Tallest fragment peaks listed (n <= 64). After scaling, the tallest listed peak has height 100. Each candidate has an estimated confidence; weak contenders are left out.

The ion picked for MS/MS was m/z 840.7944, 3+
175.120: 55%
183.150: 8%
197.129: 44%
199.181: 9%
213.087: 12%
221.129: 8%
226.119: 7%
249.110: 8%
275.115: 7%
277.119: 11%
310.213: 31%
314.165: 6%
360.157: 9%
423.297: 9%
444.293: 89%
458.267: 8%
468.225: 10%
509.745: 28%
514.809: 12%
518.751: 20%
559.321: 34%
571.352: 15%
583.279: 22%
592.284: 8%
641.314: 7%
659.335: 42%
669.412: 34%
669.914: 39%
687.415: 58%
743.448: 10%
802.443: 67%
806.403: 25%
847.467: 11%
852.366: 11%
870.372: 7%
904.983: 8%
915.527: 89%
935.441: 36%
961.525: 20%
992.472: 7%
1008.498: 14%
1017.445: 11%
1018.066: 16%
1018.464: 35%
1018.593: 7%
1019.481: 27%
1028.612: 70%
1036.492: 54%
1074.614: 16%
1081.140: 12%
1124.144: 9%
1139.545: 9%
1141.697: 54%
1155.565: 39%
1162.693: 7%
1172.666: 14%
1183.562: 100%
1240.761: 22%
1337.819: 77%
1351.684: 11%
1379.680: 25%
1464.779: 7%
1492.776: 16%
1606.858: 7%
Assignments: 175.120 -> y1, 444.293 -> y4, 559.321 -> y5, 687.415 -> y6, 802.443 -> y7, 915.527 -> y8, 458.267 -> y8^2, 1028.612 -> y9, 514.809 -> y9^2, 1141.697 -> y10, 571.352 -> y10^2, 1240.761 -> y11, 1337.819 -> y12, 669.412 -> y12^2, 314.165 -> b2, 659.335 -> b5, 806.403 -> b6, 935.441 -> b7, 468.225 -> b7^2, 1036.492 -> b8, 518.751 -> b8^2, 1183.562 -> b9, 592.284 -> b9^2, 1379.680 -> b11, 1492.776 -> b12, 509.745 -> b8-H2O^2, 583.279 -> b9-H2O^2, 1008.498 -> a8, 1155.565 -> a9, 1351.684 -> a11, 1464.779 -> a12, 197.129 -> int. PV, 277.119 -> int. FE, 310.213 -> int. PVL, 423.297 -> int. PVLL, 669.914 -> y12^2 13C
Peptide matches:
1) (+26)-RMPTFFETFPVLLLDKDGIVR - likely
Precursor neutral mass: 2519.361 Da

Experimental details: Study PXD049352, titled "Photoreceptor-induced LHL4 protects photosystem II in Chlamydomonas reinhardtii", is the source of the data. Taxon: Chlamydomonas reinhardtii. Protease: trypsin. Note that the instrument was Orbitrap Exploris 480.